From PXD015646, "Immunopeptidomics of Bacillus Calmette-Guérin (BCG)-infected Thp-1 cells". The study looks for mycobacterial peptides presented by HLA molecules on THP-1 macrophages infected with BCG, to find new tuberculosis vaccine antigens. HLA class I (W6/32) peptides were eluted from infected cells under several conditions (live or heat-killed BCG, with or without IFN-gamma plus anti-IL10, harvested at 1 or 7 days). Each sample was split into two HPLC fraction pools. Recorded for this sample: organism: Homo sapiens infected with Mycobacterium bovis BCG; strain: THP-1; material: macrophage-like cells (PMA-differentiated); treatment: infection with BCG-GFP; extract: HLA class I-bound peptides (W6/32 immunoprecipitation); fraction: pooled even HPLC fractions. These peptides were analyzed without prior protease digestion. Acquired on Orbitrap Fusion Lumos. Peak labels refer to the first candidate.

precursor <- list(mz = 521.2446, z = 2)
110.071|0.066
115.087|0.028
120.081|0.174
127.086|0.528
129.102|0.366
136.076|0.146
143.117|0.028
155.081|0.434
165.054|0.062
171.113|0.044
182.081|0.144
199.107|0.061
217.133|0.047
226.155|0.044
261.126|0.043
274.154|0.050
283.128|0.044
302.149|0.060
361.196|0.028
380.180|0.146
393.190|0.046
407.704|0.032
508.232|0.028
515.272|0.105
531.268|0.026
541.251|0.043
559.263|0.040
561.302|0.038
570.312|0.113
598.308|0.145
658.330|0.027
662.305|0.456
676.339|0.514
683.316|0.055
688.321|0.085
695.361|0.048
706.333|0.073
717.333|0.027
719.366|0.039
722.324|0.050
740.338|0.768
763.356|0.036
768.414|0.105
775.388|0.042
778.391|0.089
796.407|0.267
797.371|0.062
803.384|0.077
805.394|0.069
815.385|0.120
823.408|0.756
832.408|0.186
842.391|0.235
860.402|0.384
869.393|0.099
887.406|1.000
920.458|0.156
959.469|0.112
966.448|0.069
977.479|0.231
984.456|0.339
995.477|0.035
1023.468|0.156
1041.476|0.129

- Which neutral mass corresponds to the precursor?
  First m/z − 1.00728, then × 2: 1040.475 Da.

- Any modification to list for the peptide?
  Yes. What should be reported: oxidation on M6.

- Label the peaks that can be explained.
  182.081 y1 | 283.128 y2 | 380.180 y3 | 683.316 y5 | 740.338 y6 | 887.406 y7 | 984.456 y8 | 155.081 b2 | 302.149 b3 | 515.272 b5 | 662.305 b6 | 860.402 b8 | 676.339 y6-CH4SO | 722.324 y6-H2O | 823.408 y7-CH4SO | 869.393 y7-H2O | 920.458 y8-CH4SO | 966.448 y8-H2O | 598.308 b6-CH4SO | 695.361 b7-CH4SO | 796.407 b8-CH4SO | 842.391 b8-H2O | 127.086 a2 | 274.154 a3 | 832.408 a8 | 1041.476 precursor | 171.113 int(PT-CO) | 199.107 int(PT) | 361.196 int(FGR) | 508.232 int(FGRM[Oxidation]) | 120.081 Imm-F | 136.076 Imm-Y

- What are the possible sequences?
  GPFGRM[Oxidation]PTY (0.99)

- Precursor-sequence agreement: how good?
  Calculated m/z: 521.2448; error: -0.3 ppm.

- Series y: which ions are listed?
  y1, y2, y3, y5, y6, y7 and y8.

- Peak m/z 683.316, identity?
  The ion observed at m/z 683.316 is y5. It represents the last 5 residues (RMPTY), charge 1+.

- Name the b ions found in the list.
  b2, b3, b5, b6 and b8.